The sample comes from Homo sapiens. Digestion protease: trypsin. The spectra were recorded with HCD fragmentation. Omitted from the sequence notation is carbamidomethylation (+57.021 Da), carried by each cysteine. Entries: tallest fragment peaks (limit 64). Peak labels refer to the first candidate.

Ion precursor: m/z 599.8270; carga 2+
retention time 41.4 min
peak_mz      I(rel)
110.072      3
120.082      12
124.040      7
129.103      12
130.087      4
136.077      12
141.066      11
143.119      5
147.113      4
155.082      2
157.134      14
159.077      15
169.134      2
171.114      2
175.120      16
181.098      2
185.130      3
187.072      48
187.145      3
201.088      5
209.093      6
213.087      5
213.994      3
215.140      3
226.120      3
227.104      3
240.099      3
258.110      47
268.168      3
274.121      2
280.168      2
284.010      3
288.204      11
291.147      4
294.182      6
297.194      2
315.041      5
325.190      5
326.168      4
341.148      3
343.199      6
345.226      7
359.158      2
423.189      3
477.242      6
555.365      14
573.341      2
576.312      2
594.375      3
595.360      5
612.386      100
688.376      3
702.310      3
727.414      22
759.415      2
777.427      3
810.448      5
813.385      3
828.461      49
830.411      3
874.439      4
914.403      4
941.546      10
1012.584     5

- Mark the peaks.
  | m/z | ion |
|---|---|
| 175.120 | y1 |
| 288.204 | y2 |
| 555.365 | y5 |
| 612.386 | y6 |
| 727.414 | y7 |
| 828.461 | y8 |
| 941.546 | y9 |
| 1012.584 | y10 |
| 187.072 | b2 |
| 258.110 | b3 |
| 595.360 | y6-NH3 |
| 810.448 | y8-H2O |
| 240.099 | b3-H2O |
| 159.077 | a2 |
| 143.119 | internal-GI-CO |
| 155.082 | internal-GP |
| 157.134 | internal-AI-CO |
| 171.114 | internal-GI |
| 185.130 | internal-AI |
| 187.145 | internal-IT-CO |
| 201.088 | internal-EA |
| 215.140 | internal-IT |
| 268.168 | internal-PGI |
| 325.190 | internal-GPGI |

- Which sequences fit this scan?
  {"GEAITDGPGILR": "confident"}

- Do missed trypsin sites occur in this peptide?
  Zero missed sites.

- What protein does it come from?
  Adhesion G-protein coupled receptor V1 (ADGRV1, Q8WXG9), residues 1454 to 1465.

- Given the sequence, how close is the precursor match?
  Taking 599.8250 as the calculated m/z, the error equals +3.4 ppm.